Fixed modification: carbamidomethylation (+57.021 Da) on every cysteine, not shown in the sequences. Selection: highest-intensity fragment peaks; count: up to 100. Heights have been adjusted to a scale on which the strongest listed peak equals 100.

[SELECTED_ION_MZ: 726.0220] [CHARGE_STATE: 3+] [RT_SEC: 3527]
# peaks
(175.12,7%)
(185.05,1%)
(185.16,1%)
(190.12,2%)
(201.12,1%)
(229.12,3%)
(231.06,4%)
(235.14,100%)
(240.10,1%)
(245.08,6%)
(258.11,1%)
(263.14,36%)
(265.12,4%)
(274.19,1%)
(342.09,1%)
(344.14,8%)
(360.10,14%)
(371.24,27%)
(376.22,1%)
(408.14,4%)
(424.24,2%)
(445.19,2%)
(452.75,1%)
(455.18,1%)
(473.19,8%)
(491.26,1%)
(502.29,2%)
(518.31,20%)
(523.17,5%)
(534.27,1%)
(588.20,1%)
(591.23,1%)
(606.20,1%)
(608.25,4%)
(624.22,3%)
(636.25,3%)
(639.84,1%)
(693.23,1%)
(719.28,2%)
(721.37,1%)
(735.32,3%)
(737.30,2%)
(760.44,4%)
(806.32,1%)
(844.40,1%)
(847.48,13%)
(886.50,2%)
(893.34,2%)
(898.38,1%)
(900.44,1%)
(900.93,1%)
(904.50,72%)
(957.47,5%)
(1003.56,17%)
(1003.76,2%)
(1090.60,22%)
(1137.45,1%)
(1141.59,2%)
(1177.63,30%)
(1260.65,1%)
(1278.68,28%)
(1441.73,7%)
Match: YVLDDEYTSSVGSK[+114.0429]FPVR (confidence 99%)
Modifications: a diglycine remnant of ubiquitin on K14 | Monoisotopic mass: 2175.0484 Da | Explained intensity: 92% | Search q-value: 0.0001 | Protein match: Tyrosine-protein kinase BTK (Btk, P35991) | Location: 545-562 | Organism: Mus musculus | Precursor neutral mass: 2175.044 Da
Assigned peaks: y1 at 175.12, y2 at 274.19, y3 at 371.24, y4 at 518.31, y5 at 760.44, y6 at 847.48, y6++ at 424.24, y7 at 904.50, y7++ at 452.75, y8 at 1003.56, y8++ at 502.29, y9 at 1090.60, y10 at 1177.63, y11 at 1278.68, y11++ at 639.84, y12 at 1441.73, y12++ at 721.37, y15++ at 900.93, y16++ at 957.47, b2 at 263.14, b3 at 376.22, b4 at 491.26, b6 at 735.32, b7 at 898.38, y7-H2O at 886.50, a2 at 235.14, internal-LD-CO at 201.12, internal-LD at 229.12, internal-DD at 231.06, internal-DE at 245.08, internal-YT at 265.12, internal-DDE-H2O at 342.09, internal-LDD at 344.14, internal-DDE at 360.10, internal-DEY at 408.14, internal-LDDE at 473.19, internal-DDEY at 523.17, internal-GSK[+114.0429]F at 534.27

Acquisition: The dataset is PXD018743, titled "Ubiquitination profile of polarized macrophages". This one is from Mus musculus. The protease used was trypsin. Acquired on Q Exactive with HCD.